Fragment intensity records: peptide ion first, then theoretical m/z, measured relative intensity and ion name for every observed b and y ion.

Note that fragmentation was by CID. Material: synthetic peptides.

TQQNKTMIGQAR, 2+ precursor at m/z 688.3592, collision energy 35
230.1135:8 "b2"|246.1561:6 "y2"|338.1840:1 "y6++"|351.1825:3 "b6++"|358.1721:7 "b3"|
374.2146:7 "y3"|416.7027:1 "b7++"|431.2361:50 "y4"|452.7553:3 "y8++"|472.2150:8 "b4"|
473.2448:3 "b8++"|544.3202:24 "y5"|565.7848:17 "b10++"|573.8060:21 "y10++"|600.3100:14 "b5"|
601.3033:10 "b11++"|637.8353:11 "y11++"|675.3607:45 "y6"|701.3577:8 "b6"|776.4083:100 "y7"|
832.3982:8 "b7"|904.5033:31 "y8"|945.4822:23 "b8"|1002.5037:5 "b9"|1018.5462:37 "y9"|
1130.5623:8 "b10"|1146.6049:30 "y10"|1201.5994:16 "b11"

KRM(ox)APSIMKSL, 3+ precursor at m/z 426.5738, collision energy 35
132.1019:9 "y1"|143.1053:1 "b2++"|174.1181:2 "y3++"|219.1339:22 "y2"|239.6383:2 "y4++"|
252.1416:5 "b4++"|285.2033:2 "b2"|296.1804:7 "y5++"|300.6679:9 "b5++"|344.1840:11 "b6++"|
347.2289:16 "y3"|388.2227:19 "y7++"|400.7260:17 "b7++"|432.2387:1 "b3"|466.2462:27 "b8++"|
478.2694:32 "y4"|497.2590:2 "y9++"|503.2759:10 "b4"|530.2937:100 "b9++"|573.8098:49 "b10++"|
575.3096:10 "y10++"|591.3535:13 "y5"|600.3286:2 "b5"|678.3855:12 "y6"|687.3607:1 "b6"|
775.4382:6 "y7"|800.4447:5 "b7"|846.4753:1 "y8"|931.4852:10 "b8"|1146.6122:1 "b10"

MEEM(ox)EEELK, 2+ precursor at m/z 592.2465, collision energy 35
260.1969:17 "y2"|261.0904:30 "b2"|324.1660:1 "y5++"|389.2395:9 "y3"|390.1329:11 "b3"|
397.6837:1 "y6++"|462.2050:8 "y7++"|518.2820:18 "y4"|526.7263:7 "y8++"|537.1683:6 "b4"|
647.3246:18 "y5"|666.2109:4 "b5"|794.3600:24 "y6"|795.2535:11 "b6"|923.4026:100 "y7"|
924.2961:36 "b7"|1037.3802:13 "b8"|1052.4452:25 "y8"